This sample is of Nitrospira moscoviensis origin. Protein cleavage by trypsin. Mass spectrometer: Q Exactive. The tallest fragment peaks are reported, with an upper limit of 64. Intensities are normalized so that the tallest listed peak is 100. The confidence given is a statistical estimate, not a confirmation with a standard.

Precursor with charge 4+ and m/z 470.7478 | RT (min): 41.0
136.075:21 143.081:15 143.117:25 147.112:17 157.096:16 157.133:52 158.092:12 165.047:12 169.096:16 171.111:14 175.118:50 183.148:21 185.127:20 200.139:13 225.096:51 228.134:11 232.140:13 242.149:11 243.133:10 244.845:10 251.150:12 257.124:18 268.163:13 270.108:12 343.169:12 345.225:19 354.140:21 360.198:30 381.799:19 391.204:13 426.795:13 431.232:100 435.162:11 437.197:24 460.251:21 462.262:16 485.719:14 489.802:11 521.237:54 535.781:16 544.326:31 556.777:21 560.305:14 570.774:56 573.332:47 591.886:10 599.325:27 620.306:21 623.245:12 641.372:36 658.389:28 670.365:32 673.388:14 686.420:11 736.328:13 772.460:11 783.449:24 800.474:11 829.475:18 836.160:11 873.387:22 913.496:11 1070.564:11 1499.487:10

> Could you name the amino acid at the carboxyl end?
Residue: arginine (R).

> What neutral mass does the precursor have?
1878.962 Da, found by subtracting 1.00728 from the m/z and multiplying the difference by 4.

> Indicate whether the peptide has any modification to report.
Negative.

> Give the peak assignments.
175.118 -> y1 +R | 232.140 -> y2 +G | 360.198 -> y3 +Q | 431.232 -> y4 +A | 544.326 -> y5 +L | 641.372 -> y6 +P | 225.096 -> b2 +SH | 354.140 -> b3 +E | 623.245 -> b6 +GPD | 736.328 -> b7 +L | 873.387 -> b8 +H | 437.197 -> b8^2 | 485.719 -> b9^2 +P | 521.237 -> b10^2 +A | 570.774 -> b11^2 +V | 620.306 -> b12^2 +V | 158.092 -> y1-NH3 | 343.169 -> y3-NH3 | 143.117 -> int AV-CO | 169.096 -> int PA | 171.111 -> int AV | 251.150 -> int LH | 257.124 -> int AQG | 268.163 -> int PAV | 270.108 -> int GPD

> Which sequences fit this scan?
SHEGPDLHPAVVPLAQGR
Certainty: 0.99
Probable co-eluting peptide: ALGVGTELAHSSIR, 3+, precursor 470.93. Ions: 185.127 -> b2 | 242.149 -> b3 | 599.325 -> y5 | 670.365 -> y6 | 783.449 -> y7